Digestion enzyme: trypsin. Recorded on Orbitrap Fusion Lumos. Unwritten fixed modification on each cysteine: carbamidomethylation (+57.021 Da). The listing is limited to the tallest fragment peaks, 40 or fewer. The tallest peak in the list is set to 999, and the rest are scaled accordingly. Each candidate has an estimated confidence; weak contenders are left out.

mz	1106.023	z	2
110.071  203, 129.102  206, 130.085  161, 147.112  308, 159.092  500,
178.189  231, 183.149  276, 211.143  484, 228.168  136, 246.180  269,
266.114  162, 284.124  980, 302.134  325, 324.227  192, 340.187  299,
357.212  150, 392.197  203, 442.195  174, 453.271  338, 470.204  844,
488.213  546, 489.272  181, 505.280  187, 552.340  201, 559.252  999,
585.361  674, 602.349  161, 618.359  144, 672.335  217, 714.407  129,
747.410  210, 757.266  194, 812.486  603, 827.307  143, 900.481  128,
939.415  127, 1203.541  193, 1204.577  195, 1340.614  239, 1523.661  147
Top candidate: [Acetyl]-ASTWAIQAHMDQDEPLEVK, probability 99%
Formula: C96H147N25O33S | Monoisotopic mass: 2210.0314 Da | Explained intensity: 68% | Bond coverage: 10 of 18 | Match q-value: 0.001 | Stretches of unproven order: A1-T3, Q7-A8, M10-D13, P15-E17
Peak identities:
110.071  203 "imm. H", 129.102  206 "y1-H2O", 130.085  161 "y1-NH3", 147.112  308 "y1", 159.092  500 "imm. W",
178.189  231 "unassigned", 183.149  276 "int. PL-CO", 211.143  484 "int. PL", 228.168  136 "y2-H2O", 246.180  269 "y2",
266.114  162 "unassigned", 284.124  980 "b3-H2O", 302.134  325 "b3", 324.227  192 "unassigned", 340.187  299 "int. EPL",
357.212  150 "y3-H2O", 392.197  203 "unassigned", 442.195  174 "unassigned", 453.271  338 "unassigned", 470.204  844 "b4-H2O",
488.213  546 "b4", 489.272  181 "unassigned", 505.280  187 "unassigned", 552.340  201 "unassigned", 559.252  999 "b5",
585.361  674 "y5", 602.349  161 "unassigned", 618.359  144 "unassigned", 672.335  217 "b6", 714.407  129 "y6",
747.410  210 "unassigned", 757.266  194 "unassigned", 812.486  603 "unassigned", 827.307  143 "unassigned", 900.481  128 "unassigned",
939.415  127 "unassigned", 1203.541  193 "y10", 1204.577  195 "unassigned", 1340.614  239 "y11", 1523.661  147 "unassigned"